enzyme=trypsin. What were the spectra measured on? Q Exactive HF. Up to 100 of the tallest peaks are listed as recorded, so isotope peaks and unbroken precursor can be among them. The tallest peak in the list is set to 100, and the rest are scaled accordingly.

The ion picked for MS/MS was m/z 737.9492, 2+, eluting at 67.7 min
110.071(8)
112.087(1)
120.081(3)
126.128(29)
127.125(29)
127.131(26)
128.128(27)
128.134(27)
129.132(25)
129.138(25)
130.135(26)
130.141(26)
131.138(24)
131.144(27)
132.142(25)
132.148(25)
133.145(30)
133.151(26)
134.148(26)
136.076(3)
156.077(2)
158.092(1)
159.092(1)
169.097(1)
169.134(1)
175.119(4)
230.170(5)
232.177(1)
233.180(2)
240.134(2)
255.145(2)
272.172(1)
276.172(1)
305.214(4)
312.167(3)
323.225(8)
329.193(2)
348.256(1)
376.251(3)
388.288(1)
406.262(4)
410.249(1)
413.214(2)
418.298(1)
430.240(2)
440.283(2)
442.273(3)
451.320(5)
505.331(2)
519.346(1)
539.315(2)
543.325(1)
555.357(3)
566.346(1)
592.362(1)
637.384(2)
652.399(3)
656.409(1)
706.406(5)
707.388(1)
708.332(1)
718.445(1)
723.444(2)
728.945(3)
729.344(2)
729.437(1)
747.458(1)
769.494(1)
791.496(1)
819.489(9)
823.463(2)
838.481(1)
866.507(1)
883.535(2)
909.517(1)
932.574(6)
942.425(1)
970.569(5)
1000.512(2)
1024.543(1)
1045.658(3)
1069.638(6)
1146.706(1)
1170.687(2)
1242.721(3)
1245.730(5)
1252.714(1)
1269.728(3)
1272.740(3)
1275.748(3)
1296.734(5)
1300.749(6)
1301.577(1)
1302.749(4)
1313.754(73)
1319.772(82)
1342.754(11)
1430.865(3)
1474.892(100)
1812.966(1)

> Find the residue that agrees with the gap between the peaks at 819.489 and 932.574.
Gap 113.085: leucine or isoleucine (L/I), residue mass 113.084.

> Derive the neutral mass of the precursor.
1473.884 Da, calculated as (m/z − 1.00728) × 2.

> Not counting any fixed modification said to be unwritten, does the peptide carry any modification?
Yes: a TMTpro tag on the N-terminus.

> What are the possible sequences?
[+304.2071]-TVSNLILTGPR
Estimated confidence: 99%

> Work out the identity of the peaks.
y1 at 175.119; y2 at 272.172; y3 at 329.193; y4 at 430.240; y5 at 543.325; y6 at 656.409; y7 at 769.494; y8 at 883.535; y8++ at 442.273; y9 at 970.569; y10 at 1069.638; b1 at 406.262; b2 at 505.331; b3 at 592.362; b4 at 706.406; b5 at 819.489; b6 at 932.574; b7 at 1045.658; b8 at 1146.706; y1-NH3 at 158.092; y2-NH3 at 255.145; y3-NH3 at 312.167; y4-NH3 at 413.214; y8-NH3 at 866.507; a5 at 791.496; precursor-H2O++ at 728.945; precursor-NH3++ at 729.437; precursor at 1474.892; R-NH3 immonium at 112.087; cleaved tag at 305.214; reporter at 126.128; reporter at 127.125; reporter at 127.131; reporter at 128.128; reporter at 128.134; reporter at 129.132; reporter at 129.138; reporter at 130.135; reporter at 130.141; reporter at 131.138; reporter at 131.144; reporter at 132.142; reporter at 132.148; reporter at 133.145; reporter at 133.151; reporter at 134.148

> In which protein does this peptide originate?
DEP domain containing MTOR-interacting protein (Deptor, A0A8I6AIZ7), residues 387 to 397.

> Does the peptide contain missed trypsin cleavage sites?
None were missed.

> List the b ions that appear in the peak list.
b1, b2, b3, b4, b5, b6, b7 and b8.